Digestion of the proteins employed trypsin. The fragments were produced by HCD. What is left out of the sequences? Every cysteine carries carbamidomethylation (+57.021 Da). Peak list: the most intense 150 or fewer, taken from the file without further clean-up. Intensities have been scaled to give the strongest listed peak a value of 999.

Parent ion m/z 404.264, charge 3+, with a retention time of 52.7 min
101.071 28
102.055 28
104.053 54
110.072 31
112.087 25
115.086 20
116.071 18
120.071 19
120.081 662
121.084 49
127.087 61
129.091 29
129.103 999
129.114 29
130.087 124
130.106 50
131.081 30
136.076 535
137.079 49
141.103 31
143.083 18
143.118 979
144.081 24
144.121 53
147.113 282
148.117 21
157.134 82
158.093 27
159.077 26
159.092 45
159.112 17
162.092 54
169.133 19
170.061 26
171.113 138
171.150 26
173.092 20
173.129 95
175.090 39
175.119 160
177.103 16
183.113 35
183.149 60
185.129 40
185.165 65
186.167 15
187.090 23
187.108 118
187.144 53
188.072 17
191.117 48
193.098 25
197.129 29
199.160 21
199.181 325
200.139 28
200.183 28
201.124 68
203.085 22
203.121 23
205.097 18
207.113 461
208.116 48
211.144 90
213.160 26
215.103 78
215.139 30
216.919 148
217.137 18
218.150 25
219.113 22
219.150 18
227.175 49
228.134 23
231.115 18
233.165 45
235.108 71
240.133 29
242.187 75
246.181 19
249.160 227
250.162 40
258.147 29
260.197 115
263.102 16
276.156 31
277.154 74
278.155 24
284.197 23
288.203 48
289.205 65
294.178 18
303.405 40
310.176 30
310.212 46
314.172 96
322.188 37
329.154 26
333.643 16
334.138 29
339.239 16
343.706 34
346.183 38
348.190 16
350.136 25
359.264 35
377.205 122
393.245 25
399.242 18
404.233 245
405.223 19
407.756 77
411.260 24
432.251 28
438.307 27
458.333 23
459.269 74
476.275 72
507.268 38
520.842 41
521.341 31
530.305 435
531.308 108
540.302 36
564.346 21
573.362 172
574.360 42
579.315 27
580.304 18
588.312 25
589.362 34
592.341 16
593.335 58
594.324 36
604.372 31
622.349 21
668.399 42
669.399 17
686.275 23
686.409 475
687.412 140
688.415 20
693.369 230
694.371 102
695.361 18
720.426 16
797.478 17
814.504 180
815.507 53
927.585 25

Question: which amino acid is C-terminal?
Lysine, K.

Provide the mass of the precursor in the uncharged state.
From (m/z − 1.00728) × 3 we get 1209.770 Da.

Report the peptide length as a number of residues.
Residues: 11.

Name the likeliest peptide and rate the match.
GIIIKPLVTEK
Assignment confidence: 0.99

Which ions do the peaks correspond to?
y1 147.113, y2 276.156, y3 377.205, y4 476.275, y5 589.362, y6 686.409, y6^2 343.706, y7 814.504, y7^2 407.756, y8 927.585, y9^2 520.842, b2 171.113, b3 284.197, y1-H2O 129.103, y1-NH3 130.087, y2-H2O 258.147, y6-H2O 668.399, y7-NH3 797.478, y7-NH3^2 399.242, a2 143.118, int PLV 310.212, int IKP 339.239, int PLVT 411.260, int KPLV 438.307, int PLVTE 540.302, imm E 102.055, y1-H2O+i 130.106, a2+i 144.121, y1+i 148.117, y9^2+i 521.341, y6-H2O+i 669.399, y6+i 687.412, y6+2i 688.415, y7+i 815.507